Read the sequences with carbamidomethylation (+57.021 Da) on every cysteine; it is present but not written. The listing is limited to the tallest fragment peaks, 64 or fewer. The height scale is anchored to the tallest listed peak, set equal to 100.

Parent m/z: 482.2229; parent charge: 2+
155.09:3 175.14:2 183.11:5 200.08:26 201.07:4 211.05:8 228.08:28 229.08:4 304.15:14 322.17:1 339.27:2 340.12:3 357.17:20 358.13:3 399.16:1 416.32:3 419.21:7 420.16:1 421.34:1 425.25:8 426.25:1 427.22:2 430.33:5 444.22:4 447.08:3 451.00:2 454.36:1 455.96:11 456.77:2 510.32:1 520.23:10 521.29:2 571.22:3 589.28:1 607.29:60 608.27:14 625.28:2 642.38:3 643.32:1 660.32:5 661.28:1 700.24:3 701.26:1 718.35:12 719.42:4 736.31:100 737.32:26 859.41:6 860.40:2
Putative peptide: NLESTDER (0.99)
Modified residues: none | Theoretical neutral mass: 962.4305 Da | Share of listed intensity explained: 83% | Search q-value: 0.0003 | From protein: 5'-nucleotidase (ushA, Q5ZZQ6) | Protein positions: 253-260 | Measured neutral mass: 962.431 Da | Residues whose order the peaks leave open: none
Ions assigned: y1 (175.14); y2 (304.15); y3 (419.21); y4 (520.23); y5 (607.29); y6 (736.31); y7^2 (425.25); b2 (228.08); b3 (357.17); b4 (444.22); b6 (660.32); y6-18 (718.35); b2-17 (211.05); b3-17 (340.12); b6-18 (642.38); a2 (200.08); b3 isotope (358.13); y3 isotope (420.16); y4 isotope (521.29); y5 isotope (608.27); b6 isotope (661.28); y6-18 isotope (719.42); y6 isotope (737.32)

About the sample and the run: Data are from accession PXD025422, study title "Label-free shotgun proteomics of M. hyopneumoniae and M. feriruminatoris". Organisms in this study: Mesomycoplasma hyopneumoniae 232 and Mycoplasma feriruminatoris. Recorded for this sample: strain: 232; material: cells; medium: Hayflick medium without glucose with 0.5% sodium pyruvate; time: 48 h growth. The peptides result from digestion with trypsin. Mass spectrometer: LTQ Orbitrap Velos. Fragmentation method: CID. Fragment m/z values are accurate only to about 0.5.